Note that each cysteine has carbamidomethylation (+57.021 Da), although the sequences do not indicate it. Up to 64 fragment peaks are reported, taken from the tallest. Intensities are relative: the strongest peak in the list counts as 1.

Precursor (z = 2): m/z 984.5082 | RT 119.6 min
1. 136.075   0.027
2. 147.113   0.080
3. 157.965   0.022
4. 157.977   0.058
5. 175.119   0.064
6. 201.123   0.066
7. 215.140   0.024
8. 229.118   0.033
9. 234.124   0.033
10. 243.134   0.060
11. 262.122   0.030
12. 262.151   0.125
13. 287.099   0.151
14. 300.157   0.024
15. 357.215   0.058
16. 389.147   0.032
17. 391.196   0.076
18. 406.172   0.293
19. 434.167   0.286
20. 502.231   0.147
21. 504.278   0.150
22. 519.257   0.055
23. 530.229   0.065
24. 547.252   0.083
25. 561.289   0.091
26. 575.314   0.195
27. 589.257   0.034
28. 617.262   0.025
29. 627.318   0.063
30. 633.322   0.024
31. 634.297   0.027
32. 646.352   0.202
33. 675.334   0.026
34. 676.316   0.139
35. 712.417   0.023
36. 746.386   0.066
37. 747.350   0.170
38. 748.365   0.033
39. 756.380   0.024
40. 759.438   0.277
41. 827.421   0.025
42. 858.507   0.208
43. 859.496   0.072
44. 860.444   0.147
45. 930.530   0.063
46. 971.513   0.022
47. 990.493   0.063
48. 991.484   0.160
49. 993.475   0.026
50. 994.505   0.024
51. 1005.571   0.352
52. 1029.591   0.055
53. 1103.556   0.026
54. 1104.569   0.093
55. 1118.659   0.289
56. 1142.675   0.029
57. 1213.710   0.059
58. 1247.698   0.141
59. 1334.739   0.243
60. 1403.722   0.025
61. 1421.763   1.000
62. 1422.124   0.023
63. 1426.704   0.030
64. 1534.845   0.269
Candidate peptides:
- GDNFISSELFVLAALESR (0.99)
Modifications: none
Chemical formula: C88H138N22O29
Calculated mass: 1967.0000 Da
Error: +0.9 ppm
Explained intensity: 68%
Bonds covered: 15 of 17
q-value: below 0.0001
Protein: Chaperone protein ClpB (clpB, P63285)
Residues: 102-119
Species: Escherichia coli
Measured neutral mass: 1967.002 Da
Peak labels: 175.119 = y1 +R; 262.151 = y2 +S; 391.196 = y3 +E; 504.278 = y4 +L; 575.314 = y5 +A; 646.352 = y6 +A; 759.438 = y7 +L; 858.507 = y8 +V; 1005.571 = y9 +F; 1118.659 = y10 +L; 1247.698 = y11 +E; 1334.739 = y12 +S; 1421.763 = y13 +S; 1534.845 = y14 +I; 287.099 = b3 +GDN; 434.167 = b4 +F; 547.252 = b5 +I; 530.229 = b5-17; 617.262 = b6-17; 406.172 = a4; 519.257 = a5; 201.123 = internal IS; 215.140 = internal EL-28; 243.134 = internal EL
Likely interfering peptide: VEVEEGLALVALIGNDLSK, 2+, precursor 985.05. Ions: 147.113 = y1; 229.118 = b2; 633.322 = y6; 756.380 = b7; 827.421 = b8; 930.530 = y9; 1029.591 = y10; 1142.675 = y11; 1213.710 = y12

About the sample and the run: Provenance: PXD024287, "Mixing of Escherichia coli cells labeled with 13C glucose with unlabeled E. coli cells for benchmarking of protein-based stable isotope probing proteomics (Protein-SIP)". The specimen is from Escherichia coli. SDT lysis at 95 °C, FASP tryptic digestion; 400 ng peptides on a C18 precolumn and 50 cm PepMap C18 EASY-Spray column, 140 min gradient, Q Exactive Plus, MS1 resolution 70,000. Recorded for this sample: strain: K-12; material: cell pellet; medium: M9 minimal medium with glucose. Proteins were subjected to digestion with trypsin. Note that the data were acquired on Q Exactive Plus with HCD fragmentation.